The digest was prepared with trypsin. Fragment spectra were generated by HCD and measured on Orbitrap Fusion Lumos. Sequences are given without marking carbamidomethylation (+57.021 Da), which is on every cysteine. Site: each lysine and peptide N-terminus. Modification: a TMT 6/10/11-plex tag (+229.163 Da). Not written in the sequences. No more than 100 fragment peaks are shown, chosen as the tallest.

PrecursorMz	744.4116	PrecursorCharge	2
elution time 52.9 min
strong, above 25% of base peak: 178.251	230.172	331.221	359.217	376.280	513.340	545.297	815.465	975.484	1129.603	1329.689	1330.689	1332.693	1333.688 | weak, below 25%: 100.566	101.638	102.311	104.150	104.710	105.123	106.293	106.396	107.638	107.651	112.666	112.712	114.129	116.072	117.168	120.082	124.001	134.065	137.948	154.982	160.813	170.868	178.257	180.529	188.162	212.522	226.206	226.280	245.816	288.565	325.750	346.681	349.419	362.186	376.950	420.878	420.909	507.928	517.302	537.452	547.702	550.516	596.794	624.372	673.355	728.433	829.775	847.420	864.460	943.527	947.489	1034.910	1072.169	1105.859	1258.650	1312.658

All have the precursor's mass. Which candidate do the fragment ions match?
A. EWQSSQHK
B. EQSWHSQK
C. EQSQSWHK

Answer: A (EWQSSQHK). Matched b and y ions per candidate: 11 for A, 4 for B and 5 for C.

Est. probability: 99%
Peak annotations: 230.172 (tag ion); 331.221 (a1); 359.217 (b1); 376.280 (y1); 513.340 (y2); 517.302 (a2); 545.297 (b2); 624.372 (y3-17); 673.355 (b3); 728.433 (y4); 815.465 (y5); 847.420 (b5); 943.527 (y6); 947.489 (a6); 975.484 (b6); 1129.603 (y7)